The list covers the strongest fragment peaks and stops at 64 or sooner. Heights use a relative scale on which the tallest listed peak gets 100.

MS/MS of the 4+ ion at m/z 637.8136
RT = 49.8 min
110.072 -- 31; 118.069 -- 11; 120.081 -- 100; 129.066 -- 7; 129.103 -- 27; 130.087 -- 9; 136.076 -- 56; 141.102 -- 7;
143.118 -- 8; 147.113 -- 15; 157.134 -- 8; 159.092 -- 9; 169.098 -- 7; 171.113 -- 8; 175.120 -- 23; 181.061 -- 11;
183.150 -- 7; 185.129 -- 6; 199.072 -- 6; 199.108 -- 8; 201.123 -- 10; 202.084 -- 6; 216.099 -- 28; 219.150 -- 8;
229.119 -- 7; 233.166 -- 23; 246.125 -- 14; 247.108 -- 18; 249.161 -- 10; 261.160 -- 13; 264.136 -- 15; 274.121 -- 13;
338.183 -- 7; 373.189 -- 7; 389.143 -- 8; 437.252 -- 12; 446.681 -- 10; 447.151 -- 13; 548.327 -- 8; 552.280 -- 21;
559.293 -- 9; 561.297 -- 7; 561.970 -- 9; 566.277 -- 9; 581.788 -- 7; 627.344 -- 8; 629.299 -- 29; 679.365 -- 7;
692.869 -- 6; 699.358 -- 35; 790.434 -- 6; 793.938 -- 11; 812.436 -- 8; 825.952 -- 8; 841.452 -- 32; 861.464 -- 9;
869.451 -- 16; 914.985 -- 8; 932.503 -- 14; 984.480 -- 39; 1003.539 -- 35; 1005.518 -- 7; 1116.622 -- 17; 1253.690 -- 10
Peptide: SQSSNDTFPTVMHIAAAMELNKR [80%] / SQSSNDTFPTVMHIAAAMEINKR [20%]
Leucine and isoleucine cannot be told apart here.
Ion assignments under the best match:
110.072 → H immonium
120.081 → F immonium
175.120 → y1
199.072 → b2-NH3
216.099 → b2
274.121 → AAM internal
561.297 → y15+++
566.277 → PTVMH internal
627.344 → y11++
679.365 → PTVMHI internal
692.869 → y12++
790.434 → y6
841.452 → y15++
861.464 → y7
914.985 → y16++
932.503 → y8
1003.539 → y9
1116.622 → y10
1253.690 → y11

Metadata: Digestion was done with trypsin. Fragmentation | HCD.